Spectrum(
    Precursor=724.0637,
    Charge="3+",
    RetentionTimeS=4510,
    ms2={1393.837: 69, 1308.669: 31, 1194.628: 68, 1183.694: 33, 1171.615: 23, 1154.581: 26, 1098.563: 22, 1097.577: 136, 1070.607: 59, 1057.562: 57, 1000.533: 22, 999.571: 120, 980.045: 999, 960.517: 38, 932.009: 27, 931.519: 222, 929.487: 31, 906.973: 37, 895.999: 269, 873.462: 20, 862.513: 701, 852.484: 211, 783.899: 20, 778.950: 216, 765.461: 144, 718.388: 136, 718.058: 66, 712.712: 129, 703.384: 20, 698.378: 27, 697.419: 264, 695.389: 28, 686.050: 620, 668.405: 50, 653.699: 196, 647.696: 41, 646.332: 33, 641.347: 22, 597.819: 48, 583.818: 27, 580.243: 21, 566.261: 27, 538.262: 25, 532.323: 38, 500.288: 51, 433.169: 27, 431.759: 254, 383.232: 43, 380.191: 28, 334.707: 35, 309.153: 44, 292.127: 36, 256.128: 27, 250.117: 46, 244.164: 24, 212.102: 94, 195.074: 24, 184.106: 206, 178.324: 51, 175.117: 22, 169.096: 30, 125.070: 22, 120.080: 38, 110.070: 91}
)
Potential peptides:
1. NPPASFYPILAHPPPPSLVR	very high, 99%
Formula: C104H156N26O25
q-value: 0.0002
Neutral mass: 2169.169 Da
Order not shown by the fragments: P8-I9, P15-V19
Explained peaks: 175.117 (y1); 668.405 (y6); 334.707 (y6 2+); 765.461 (y7); 383.232 (y7 2+); 862.513 (y8); 431.759 (y8 2+); 999.571 (y9); 500.288 (y9 2+); 1070.607 (y10); 1183.694 (y11); 1393.837 (y13); 697.419 (y13 2+); 778.950 (y14 2+); 852.484 (y15 2+); 895.999 (y16 2+); 931.519 (y17 2+); 980.045 (y18 2+); 653.699 (y18 3+); 686.050 (y19 3+); 212.102 (b2); 309.153 (b3); 380.191 (b4); 1171.615 (b11); 1308.669 (b12); 195.074 (b2-NH3); 292.127 (b3-NH3); 1154.581 (b11-NH3); 646.332 (b12-NH3 2+); 184.106 (a2); 718.058 (prec-H2O 3+); 718.388 (prec-NH3 3+); 169.096 (internal-PA); 256.128 (internal-PAS); 532.323 (internal-PILAH); 566.261 (internal-PASFY); 110.070 (imm H); 120.080 (imm F)

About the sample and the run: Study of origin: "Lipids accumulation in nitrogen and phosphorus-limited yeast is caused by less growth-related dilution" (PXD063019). Species listed for the study: Yarrowia lipolytica and Rhodotorula toruloides. The proteins had been digested by trypsin. Acquired with HCD fragmentation.